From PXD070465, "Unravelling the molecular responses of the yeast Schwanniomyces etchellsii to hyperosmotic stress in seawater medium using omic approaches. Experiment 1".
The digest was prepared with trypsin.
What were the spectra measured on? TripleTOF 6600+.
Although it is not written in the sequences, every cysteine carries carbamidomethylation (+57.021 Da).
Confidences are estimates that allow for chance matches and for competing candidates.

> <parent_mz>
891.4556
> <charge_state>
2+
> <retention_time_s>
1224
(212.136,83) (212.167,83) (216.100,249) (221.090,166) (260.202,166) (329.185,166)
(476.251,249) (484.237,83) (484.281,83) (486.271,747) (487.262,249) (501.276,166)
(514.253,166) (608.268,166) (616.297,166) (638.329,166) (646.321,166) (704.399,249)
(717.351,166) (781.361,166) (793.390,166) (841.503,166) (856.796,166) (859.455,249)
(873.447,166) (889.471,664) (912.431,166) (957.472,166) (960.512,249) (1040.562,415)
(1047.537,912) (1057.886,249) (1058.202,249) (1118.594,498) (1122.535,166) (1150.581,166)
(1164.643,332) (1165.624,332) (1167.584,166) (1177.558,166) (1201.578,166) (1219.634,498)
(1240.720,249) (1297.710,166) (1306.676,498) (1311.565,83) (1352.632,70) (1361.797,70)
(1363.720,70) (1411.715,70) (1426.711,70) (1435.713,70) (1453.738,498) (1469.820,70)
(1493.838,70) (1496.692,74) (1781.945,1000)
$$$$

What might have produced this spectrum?
SQIFSTASAGQTSVEIR (99%)

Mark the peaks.
1047.537 [y10+], 889.471 [y8+], 1118.594 [y11+], 1219.634 [y12+], 1306.676 [y13+], 1453.738 [y14+], 216.100 [b2+], 476.251 [b4+], 704.399 [y6+], 960.512 [y9+], 329.185 [b3+], 646.321 [b6-H2O+], 717.351 [b7-H2O+], 1435.713 [y14-H2O+]

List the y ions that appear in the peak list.
y6, y8, y9, y10, y11, y12, y13 and y14.